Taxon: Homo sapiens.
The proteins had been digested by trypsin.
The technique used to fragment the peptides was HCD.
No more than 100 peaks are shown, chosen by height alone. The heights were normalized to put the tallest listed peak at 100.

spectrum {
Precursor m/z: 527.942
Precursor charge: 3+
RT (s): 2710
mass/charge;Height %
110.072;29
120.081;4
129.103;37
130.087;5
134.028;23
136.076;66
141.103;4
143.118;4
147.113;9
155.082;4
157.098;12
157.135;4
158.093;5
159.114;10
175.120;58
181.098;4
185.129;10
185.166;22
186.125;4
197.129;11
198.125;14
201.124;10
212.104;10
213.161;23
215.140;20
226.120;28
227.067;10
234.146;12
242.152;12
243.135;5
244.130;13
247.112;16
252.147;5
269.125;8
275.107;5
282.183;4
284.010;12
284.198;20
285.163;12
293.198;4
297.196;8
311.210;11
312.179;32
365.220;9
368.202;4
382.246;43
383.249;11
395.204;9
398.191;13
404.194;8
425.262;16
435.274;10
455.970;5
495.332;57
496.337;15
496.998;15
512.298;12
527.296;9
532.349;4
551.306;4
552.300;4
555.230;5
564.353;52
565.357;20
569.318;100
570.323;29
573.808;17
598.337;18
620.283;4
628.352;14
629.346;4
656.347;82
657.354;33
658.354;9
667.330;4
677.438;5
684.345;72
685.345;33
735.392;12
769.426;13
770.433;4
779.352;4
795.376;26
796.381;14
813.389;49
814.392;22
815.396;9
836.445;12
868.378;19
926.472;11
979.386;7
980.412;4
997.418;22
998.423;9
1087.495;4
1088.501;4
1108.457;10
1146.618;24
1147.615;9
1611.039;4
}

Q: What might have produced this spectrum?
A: [Acetyl]-GVIALC[Carbamidomethyl]IEDGSIHR (very high)

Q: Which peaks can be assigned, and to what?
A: 175.120 y1, 312.179 y2, 425.262 y3, 512.298 y4, 569.318 y5, 285.163 y5^2+, 684.345 y6, 813.389 y7, 926.472 y8, 656.347 b6, 769.426 b7, 158.093 y1-NH3, 551.306 y5-H2O, 795.376 y7-H2O, 398.191 y7-H2O^2+, 181.098 b2-H2O, 365.220 b4-H2O, 284.198 a3, 628.352 a6, 395.204 internal GSIH, 110.072 immonium H, 570.323 y5 isotope, 657.354 b6 isotope, 658.354 b6 2nd isotope, 685.345 y6 isotope, 770.433 b7 isotope, 796.381 y7-H2O isotope, 814.392 y7 isotope, 815.396 y7 2nd isotope

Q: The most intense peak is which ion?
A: The ion at m/z 569.318 is y5, corresponding to the last 5 residues (GSIHR), charge 1+.

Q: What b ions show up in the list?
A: b6 and b7.

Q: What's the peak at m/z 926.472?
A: The ion y8 gives the peak at m/z 926.472; it corresponds to the last 8 residues (IEDGSIHR), charge 1+.